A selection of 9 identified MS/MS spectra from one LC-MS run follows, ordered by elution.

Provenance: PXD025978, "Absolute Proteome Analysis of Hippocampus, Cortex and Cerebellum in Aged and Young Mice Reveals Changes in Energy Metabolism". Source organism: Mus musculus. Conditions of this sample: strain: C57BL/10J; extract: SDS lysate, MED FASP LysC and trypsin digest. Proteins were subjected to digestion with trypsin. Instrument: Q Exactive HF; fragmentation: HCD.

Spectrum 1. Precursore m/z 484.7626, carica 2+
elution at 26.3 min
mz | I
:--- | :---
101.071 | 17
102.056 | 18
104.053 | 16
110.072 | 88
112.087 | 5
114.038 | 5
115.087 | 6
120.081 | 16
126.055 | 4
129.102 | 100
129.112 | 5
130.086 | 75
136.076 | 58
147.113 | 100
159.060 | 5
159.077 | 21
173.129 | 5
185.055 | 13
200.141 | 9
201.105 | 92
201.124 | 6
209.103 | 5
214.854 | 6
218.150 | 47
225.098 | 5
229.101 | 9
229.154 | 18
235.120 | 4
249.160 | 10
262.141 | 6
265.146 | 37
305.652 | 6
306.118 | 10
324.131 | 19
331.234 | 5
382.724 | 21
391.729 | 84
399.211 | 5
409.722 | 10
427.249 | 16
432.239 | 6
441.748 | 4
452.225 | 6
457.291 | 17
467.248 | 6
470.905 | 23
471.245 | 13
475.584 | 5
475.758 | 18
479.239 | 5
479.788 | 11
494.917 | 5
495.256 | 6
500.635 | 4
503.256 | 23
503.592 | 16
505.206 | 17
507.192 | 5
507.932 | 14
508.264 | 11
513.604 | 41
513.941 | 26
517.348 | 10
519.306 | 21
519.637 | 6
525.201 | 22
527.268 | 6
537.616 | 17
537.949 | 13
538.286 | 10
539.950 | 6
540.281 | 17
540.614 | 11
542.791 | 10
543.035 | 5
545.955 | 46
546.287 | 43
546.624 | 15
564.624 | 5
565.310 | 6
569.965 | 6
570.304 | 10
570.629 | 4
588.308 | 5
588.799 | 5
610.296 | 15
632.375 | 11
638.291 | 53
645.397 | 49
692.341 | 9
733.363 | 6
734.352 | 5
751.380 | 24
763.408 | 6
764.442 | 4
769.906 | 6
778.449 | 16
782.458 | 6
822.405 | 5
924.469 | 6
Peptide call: DAHSNLLAK, 99%
Modifications: none; Bonds covered: 7 of 8
Annotation:
mz,ion
110.072,imm. H
129.102,y1-H2O
130.086,y1-NH3
147.113,y1
159.077,a2
200.141,y2-H2O
201.124,y2-NH3
218.150,y2
306.118,b3-H2O
324.131,b3
331.234,y3
382.724,y7-H2O^2+
391.729,y7^2+
427.249,y8^2+
452.225,int. HSNL
475.758,prec-H2O^2+
507.192,b5-H2O
525.201,b5
610.296,a6
638.291,b6
645.397,y6
733.363,b7-H2O
734.352,b7-NH3
751.380,b7
764.442,y7-H2O
782.458,y7
822.405,b8

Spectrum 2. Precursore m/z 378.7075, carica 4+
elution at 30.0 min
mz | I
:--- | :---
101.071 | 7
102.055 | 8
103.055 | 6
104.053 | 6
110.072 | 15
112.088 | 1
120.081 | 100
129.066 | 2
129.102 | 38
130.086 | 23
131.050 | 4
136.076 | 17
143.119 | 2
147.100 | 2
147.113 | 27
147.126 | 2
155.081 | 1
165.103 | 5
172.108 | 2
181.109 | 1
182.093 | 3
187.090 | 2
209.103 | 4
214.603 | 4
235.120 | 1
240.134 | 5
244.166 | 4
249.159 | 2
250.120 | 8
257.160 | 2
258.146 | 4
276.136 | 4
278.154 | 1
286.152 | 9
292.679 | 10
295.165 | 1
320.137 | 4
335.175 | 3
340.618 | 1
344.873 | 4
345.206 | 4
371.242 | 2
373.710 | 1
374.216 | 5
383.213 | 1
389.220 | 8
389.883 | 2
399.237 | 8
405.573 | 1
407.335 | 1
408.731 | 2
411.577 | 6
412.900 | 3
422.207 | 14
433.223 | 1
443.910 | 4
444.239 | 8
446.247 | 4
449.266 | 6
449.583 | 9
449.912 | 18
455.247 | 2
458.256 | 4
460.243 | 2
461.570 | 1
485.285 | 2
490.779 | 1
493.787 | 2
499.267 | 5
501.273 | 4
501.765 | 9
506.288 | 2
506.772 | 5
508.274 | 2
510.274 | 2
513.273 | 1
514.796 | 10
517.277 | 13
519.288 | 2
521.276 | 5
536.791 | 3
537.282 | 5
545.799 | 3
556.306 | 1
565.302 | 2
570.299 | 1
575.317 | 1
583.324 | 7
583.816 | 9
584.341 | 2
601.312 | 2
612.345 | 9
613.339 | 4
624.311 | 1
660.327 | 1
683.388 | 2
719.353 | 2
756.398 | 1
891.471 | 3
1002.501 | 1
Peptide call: FQAHIRVQGEAQK, 99%
Modifications: none; Bonds covered: 9 of 12
Annotation:
mz,ion
101.071,imm. Q
102.055,imm. E
110.072,imm. H
112.088,imm. R-NH3
120.081,imm. F
129.102,y1-H2O
130.086,y1-NH3
147.113,y1
257.160,y2-H2O
258.146,y2-NH3
276.136,b2
389.220,y10^3+
412.900,y11^3+
458.256,y8^2+
490.779,b8^2+
506.288,y9-NH3^2+
510.274,b9-H2O^2+
514.796,y9^2+
519.288,b9^2+
583.324,y10^2+
583.816,b10^2+
660.327,y6

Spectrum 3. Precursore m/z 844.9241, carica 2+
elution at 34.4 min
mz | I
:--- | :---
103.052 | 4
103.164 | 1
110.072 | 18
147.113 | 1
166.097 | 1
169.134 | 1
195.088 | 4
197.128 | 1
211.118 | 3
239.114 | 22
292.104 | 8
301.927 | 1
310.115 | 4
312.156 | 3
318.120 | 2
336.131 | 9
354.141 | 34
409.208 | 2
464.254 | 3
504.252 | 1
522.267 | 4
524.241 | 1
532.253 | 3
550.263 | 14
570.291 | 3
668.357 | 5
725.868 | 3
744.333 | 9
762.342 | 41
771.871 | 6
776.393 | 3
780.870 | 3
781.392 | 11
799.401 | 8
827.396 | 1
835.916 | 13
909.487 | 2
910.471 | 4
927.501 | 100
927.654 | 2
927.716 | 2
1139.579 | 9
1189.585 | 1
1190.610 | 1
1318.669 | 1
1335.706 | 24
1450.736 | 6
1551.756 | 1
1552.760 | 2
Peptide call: HTDPVPDPRAVNQDK, 90%
Modifications: none; Bonds covered: 6 of 14
Annotation:
mz,ion
110.072,imm. H
147.113,y1
169.134,int. PV-CO
197.128,int. PV
211.118,a2
239.114,b2
312.156,int. DPV
336.131,b3-H2O
354.141,b3
409.208,int. DPVP
464.254,y8^2+
522.267,a5
532.253,b5-H2O
550.263,b5
570.291,y10^2+
668.357,y12^2+
725.868,y13^2+
744.333,b7-H2O
762.342,b7
771.871,b14^2+
776.393,y14^2+
835.916,prec-H2O^2+
909.487,y8-H2O
910.471,y8-NH3
927.501,y8
1139.579,y10
1318.669,y12-NH3
1335.706,y12
1450.736,y13

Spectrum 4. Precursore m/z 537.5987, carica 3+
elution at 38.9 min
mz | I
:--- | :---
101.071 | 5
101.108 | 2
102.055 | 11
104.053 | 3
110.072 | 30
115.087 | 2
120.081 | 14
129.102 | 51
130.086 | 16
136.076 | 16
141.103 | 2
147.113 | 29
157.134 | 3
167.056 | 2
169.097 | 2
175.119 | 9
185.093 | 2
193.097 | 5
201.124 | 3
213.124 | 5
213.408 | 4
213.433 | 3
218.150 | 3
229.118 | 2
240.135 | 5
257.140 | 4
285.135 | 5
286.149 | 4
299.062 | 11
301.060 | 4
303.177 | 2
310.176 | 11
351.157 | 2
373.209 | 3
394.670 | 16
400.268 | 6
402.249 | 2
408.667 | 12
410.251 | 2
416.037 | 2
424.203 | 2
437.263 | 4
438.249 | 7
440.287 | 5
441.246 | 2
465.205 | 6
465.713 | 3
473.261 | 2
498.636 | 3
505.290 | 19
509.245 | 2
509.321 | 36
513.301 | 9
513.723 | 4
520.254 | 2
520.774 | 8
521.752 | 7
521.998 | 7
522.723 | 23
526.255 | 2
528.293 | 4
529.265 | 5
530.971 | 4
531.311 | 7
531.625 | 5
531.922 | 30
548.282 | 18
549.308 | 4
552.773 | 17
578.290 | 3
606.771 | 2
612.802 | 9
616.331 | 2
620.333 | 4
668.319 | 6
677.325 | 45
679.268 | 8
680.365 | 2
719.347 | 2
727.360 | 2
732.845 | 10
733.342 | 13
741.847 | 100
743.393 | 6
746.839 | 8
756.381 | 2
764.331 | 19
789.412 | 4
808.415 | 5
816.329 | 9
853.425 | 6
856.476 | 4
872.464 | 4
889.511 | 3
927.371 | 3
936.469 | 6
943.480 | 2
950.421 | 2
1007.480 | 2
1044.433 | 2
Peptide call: KEEEMRQMFVQR, 99%
Modifications: none; Bonds covered: 10 of 11
Annotation:
mz,ion
101.071,imm. Q
101.108,a1
102.055,imm. E
104.053,imm. M
120.081,imm. F
175.119,y1
185.093,b3-H2O^2+
240.135,b2-H2O
286.149,y2-NH3
303.177,y2
402.249,y3
531.922,prec-NH3^3+
548.282,y8^2+
549.308,y4
612.802,y9^2+
668.319,y10-H2O^2+
677.325,y10^2+
680.365,y5
732.845,y11-H2O^2+
733.342,y11-NH3^2+
741.847,y11^2+
808.415,y6
Likely also present: DERYDHLDPAEM(ox)ERVEK [z=4] - y1 147.113, b5 679.268, b6 816.329, y8 1007.480, b8 1044.433

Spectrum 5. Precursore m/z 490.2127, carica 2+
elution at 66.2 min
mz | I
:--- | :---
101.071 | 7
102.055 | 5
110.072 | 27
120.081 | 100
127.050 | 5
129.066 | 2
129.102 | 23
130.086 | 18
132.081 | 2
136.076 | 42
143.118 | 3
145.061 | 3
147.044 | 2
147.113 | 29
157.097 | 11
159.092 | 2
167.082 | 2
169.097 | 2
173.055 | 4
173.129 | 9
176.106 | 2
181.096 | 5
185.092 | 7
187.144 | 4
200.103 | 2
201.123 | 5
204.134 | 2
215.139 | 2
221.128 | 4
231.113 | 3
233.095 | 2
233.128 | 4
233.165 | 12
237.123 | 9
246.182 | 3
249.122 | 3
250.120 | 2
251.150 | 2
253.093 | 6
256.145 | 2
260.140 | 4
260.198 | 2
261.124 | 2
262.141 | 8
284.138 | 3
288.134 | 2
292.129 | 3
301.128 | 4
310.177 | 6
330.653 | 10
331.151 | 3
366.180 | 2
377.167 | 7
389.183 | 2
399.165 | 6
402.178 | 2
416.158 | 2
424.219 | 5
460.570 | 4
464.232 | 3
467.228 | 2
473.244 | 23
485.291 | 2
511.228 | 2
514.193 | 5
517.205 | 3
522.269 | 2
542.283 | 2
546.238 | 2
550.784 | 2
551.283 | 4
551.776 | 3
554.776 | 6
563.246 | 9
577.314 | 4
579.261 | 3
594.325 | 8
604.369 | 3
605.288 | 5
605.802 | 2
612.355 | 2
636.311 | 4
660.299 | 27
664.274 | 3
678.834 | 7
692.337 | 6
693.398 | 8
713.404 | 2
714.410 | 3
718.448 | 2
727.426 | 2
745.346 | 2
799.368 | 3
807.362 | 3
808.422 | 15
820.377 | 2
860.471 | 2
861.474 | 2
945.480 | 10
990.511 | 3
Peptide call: GDFPWDDK, 99%
Modifications: none; Bonds covered: 6 of 7
Annotation:
mz,ion
120.081,imm. F
129.102,y1-H2O
130.086,y1-NH3
145.061,a2
147.113,y1
159.092,imm. W
173.055,b2
262.141,y2
292.129,a3
330.653,y5^2+
377.167,y3
399.165,b4-H2O
514.193,int. PWDD
546.238,int. DFPW
563.246,y4
660.299,y5
807.362,y6

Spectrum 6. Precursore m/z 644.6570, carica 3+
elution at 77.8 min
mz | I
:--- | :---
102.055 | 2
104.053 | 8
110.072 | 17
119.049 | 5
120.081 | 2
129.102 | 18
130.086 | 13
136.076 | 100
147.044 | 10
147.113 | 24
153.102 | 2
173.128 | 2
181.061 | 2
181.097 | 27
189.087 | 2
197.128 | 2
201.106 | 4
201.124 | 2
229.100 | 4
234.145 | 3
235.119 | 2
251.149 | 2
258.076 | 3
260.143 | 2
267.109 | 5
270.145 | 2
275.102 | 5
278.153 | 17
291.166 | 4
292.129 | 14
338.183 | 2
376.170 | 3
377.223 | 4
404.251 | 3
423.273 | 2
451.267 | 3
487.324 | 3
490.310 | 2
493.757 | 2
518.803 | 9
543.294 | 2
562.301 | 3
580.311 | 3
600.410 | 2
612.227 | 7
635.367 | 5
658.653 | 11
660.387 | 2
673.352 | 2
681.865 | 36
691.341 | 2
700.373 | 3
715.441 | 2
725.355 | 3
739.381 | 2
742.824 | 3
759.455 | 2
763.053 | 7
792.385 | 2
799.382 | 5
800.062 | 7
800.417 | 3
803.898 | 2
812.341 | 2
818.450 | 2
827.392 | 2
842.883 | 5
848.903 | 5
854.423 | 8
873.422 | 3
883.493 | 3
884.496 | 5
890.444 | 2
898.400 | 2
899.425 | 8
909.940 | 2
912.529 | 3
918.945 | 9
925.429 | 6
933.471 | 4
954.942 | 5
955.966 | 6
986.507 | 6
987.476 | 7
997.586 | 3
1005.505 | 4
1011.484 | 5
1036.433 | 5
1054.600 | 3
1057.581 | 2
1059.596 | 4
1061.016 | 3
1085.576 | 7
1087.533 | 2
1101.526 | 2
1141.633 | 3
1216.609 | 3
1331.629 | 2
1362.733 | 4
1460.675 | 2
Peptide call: STVPHAYATADCDLGAVLK, 90%
Modifications: none; Bonds covered: 7 of 18
Annotation:
mz,ion
110.072,imm. H
129.102,y1-H2O
130.086,y1-NH3
136.076,imm. Y
147.113,y1
189.087,b2
270.145,b3-H2O
487.324,y5
493.757,y10-H2O^2+
600.410,y6
715.441,y7
742.824,b15-H2O^2+
818.450,y8
933.471,y9
986.507,y10-H2O
987.476,y10-NH3
1087.533,y11-H2O
Likely also present: PMFIVNTNVPR [z=2] - b2 229.100, b3 376.170, y6 700.373, y8 912.529, y9 1059.596

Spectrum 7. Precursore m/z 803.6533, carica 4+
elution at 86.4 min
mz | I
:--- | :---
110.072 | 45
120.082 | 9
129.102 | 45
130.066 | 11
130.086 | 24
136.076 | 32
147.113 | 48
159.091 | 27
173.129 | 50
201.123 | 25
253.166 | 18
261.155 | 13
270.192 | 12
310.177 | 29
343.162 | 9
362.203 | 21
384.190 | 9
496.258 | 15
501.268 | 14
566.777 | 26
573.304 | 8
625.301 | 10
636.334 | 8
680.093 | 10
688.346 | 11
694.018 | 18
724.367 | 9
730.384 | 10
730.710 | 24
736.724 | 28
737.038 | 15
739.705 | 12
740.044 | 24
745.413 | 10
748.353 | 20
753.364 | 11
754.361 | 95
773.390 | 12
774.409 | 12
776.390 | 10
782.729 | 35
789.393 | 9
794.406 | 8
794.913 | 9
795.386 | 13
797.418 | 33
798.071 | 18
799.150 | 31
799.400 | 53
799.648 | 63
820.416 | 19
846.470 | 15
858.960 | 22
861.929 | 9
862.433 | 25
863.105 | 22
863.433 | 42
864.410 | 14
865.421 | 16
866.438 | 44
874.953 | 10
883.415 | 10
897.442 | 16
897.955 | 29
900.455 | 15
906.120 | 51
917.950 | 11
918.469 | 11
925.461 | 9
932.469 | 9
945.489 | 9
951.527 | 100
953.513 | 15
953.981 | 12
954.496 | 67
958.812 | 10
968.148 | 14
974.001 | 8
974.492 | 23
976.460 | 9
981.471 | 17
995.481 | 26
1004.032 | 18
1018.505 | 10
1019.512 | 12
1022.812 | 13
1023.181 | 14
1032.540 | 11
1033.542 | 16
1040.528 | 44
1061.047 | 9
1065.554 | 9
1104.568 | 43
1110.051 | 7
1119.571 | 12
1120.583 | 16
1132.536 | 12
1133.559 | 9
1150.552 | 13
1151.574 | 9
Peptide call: LRPEVLQDLREHTEFTDHELQEWYK, 90%
Modifications: none; Bonds covered: 11 of 24
Annotation:
mz,ion
110.072,imm. H
120.082,imm. F
129.102,y1-H2O
130.086,y1-NH3
136.076,imm. Y
147.113,y1
159.091,imm. W
253.166,b2-NH3
270.192,b2
310.177,y2
496.258,y3
566.777,y8^2+
625.301,y4
694.018,b17^3+
739.705,b18^3+
740.044,b18^3+ isotope
748.353,y11^2+
753.364,y5
754.361,y17^3+
782.729,b19^3+
799.150,prec-H2O^4+
799.400,prec-NH3^4+
799.648,prec-NH3^4+ isotope
820.416,b20^3+
858.960,b14^2+
863.105,b21^3+
863.433,b21^3+ isotope
866.438,y6
906.120,b22^3+
951.527,b8
968.148,b23^3+
974.001,b16-H2O^2+
974.492,b16-NH3^2+
981.471,y23^3+
995.481,y7
1040.528,b17^2+
1132.536,y8

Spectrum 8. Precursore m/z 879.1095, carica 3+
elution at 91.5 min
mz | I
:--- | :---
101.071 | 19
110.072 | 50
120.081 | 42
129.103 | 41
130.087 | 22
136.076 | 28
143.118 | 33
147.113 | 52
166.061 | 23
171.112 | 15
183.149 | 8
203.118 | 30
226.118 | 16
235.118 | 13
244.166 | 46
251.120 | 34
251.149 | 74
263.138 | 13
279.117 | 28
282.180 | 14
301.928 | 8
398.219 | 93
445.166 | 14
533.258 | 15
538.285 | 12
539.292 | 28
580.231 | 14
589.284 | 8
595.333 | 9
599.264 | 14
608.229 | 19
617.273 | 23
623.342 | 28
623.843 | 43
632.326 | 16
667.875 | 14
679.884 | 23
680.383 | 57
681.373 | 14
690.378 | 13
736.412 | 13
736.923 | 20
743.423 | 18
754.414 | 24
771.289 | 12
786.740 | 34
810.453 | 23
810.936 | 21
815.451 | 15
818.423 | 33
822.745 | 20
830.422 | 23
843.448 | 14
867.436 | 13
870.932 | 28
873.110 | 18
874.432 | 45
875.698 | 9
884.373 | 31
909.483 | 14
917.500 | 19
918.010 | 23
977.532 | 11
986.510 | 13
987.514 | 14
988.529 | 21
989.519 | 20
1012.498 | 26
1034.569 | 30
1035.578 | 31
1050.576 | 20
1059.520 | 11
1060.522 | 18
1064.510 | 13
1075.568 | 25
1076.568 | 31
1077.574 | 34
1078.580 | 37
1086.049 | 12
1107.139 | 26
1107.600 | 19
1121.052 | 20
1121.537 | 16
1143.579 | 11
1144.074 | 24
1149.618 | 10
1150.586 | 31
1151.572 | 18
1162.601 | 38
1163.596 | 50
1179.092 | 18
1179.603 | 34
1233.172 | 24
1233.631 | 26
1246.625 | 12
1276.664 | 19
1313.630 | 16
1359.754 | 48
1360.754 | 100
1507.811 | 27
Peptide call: FMADCPHTIGVEFGTRIIEVSGQK, 90%
Modifications: none; Bonds covered: 9 of 23
Annotation:
mz,ion
101.071,imm. Q
110.072,imm. H
120.081,imm. F
129.103,y1-H2O
130.087,y1-NH3
147.113,y1
251.120,a2
279.117,b2
667.875,y12^2+
810.453,y15^2+
873.110,prec-H2O^3+
917.500,y17^2+
918.010,y17^2+ isotope
977.532,y18-NH3^2+
1034.569,y19^2+
1059.520,b19^2+
1077.574,y20-NH3^2+
1086.049,y20^2+
1143.579,y21^2+
1144.074,y21^2+ isotope
1179.092,y22^2+
1179.603,y22^2+ isotope
Likely also present: AVDHINSRIAPALISSGISVVEQEK [z=3] - b2 171.112, y4 533.258, y5 632.326, y7 818.423, y9 988.529, y10 1075.568, y11 1162.601

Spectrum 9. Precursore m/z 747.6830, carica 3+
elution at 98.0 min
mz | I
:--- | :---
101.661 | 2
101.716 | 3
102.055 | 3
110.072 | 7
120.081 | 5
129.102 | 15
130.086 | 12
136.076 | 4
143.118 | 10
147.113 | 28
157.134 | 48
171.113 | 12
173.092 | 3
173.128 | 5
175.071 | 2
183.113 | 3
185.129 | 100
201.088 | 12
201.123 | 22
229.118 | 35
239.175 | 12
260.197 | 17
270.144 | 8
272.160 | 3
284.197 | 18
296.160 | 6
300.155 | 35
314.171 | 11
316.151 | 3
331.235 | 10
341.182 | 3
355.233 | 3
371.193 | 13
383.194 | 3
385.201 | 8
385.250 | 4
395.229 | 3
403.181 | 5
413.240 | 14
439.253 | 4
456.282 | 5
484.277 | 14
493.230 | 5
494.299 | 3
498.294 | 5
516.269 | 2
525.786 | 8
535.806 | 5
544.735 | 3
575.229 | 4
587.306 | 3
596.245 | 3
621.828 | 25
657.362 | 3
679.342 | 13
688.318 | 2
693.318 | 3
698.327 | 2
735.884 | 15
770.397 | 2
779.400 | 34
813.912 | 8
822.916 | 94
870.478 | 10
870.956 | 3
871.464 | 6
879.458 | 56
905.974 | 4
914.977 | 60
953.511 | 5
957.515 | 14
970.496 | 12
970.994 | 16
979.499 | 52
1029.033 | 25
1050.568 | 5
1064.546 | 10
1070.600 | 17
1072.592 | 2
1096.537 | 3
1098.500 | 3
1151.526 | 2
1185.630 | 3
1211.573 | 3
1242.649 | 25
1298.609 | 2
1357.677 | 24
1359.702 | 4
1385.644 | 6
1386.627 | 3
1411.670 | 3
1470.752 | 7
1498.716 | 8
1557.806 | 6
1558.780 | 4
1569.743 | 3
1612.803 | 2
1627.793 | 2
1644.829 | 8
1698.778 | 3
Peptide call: FSEHFSIHCCPPFTFLNSK, 90%
Modifications: none; Bonds covered: 5 of 18
Annotation:
mz,ion
102.055,imm. E
110.072,imm. H
120.081,imm. F
129.102,y1-H2O
130.086,y1-NH3
147.113,y1
296.160,y5-NH3^2+
493.230,b8^2+
525.786,y9^2+
544.735,b9^2+
596.245,b10^2+
688.318,y12-H2O^2+
953.511,y8
1050.568,y9
Likely also present: LAVEALSSLDGDLSGRYYALK [z=3] - b2 185.129, y2 260.197, b3 284.197, y3 331.235, b4 413.240, b5 484.277, y4 494.299, y5 657.362, y8 957.515, y9 1070.600, y10 1185.630, y11 1242.649, y12 1357.677, y13 1470.752, y15 1644.829